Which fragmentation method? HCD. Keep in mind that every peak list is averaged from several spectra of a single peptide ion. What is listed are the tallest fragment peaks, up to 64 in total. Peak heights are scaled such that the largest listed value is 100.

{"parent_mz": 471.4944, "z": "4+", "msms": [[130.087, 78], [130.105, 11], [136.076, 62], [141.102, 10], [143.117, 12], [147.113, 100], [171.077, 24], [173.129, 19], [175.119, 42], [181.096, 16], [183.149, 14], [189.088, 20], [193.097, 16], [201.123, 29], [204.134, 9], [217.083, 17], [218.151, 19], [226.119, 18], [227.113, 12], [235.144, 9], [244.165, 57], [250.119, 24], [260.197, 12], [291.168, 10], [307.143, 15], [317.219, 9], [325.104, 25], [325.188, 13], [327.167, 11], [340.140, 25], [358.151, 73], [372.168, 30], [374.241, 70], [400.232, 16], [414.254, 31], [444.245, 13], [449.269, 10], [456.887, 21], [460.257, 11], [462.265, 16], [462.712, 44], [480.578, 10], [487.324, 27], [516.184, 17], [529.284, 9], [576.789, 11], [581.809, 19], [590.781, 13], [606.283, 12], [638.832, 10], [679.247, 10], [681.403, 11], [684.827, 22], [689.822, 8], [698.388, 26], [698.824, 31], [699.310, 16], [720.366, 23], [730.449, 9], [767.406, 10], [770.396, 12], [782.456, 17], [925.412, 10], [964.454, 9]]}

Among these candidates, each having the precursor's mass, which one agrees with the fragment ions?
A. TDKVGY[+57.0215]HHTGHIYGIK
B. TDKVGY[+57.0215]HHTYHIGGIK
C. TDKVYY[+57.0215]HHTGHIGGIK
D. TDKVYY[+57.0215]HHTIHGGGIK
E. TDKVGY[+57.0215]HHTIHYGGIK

Candidate C. In terms of matched b and y ions, the counts are 9 for A, 12 for B, 16 for C, 13 for D and 9 for E.

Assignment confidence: 99%
Ion assignments:
mz,ion
147.113,y1
130.087,y1-17
358.151,int(Y[+57.0215]H)
374.241,y4
136.076,imm(Y)
244.165,y5^2+
698.824,b11^2+
487.324,y5
720.366,y12^2+
189.088,a2
217.083,b2
782.456,y8
444.245,b4
260.197,y2
460.257,y9^2+
681.403,y7
327.167,b3-18
480.578,y12^3+
638.832,y11^2+
317.219,y3
964.454,b7
689.822,b11-18^2+